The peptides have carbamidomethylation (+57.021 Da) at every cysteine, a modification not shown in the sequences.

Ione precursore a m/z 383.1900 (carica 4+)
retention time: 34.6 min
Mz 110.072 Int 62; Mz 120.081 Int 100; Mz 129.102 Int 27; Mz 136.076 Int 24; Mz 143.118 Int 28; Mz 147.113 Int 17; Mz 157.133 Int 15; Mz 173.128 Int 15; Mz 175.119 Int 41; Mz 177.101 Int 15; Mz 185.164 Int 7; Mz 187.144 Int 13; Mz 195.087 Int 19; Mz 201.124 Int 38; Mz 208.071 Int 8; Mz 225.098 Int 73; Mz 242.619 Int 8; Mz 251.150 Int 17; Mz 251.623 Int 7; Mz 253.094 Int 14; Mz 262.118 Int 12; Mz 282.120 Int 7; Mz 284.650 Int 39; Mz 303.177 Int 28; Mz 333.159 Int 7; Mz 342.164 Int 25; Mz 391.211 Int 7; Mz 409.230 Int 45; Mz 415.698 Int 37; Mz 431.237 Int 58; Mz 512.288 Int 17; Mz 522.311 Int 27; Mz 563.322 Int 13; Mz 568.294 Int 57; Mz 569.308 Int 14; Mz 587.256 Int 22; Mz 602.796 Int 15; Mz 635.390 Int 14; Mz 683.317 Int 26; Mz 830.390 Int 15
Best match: TSHGFGLFDHQQR, 90%
PTMs: none
Molecular formula: C67H96N22O20
Intensity explained: 64%
Bonds covered: 8 of 12
Protein match: LLGL scribble cell polarity complex component 2 (LLGL2, Q6P1M3)
Residues: 607-619
Organism: Homo sapiens
Observed mass: 1528.731 Da
Order not shown by the fragments: T1-H3, G4-G6
Ions assigned:
120.081,imm. F
225.098,int. SH
110.072,imm. H
431.237,y3
568.294,y4
175.119,y1
284.650,y4^2
415.698,y6^2
303.177,y2
683.317,y5
342.164,y5^2
587.256,b6
195.087,int. HG
830.390,y6
602.796,y10^2
253.094,int. DH
262.118,int. GFG
333.159,y5-18^2
282.120,int. SHG

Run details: Sample origin: Homo sapiens. Fragment ions were generated by HCD.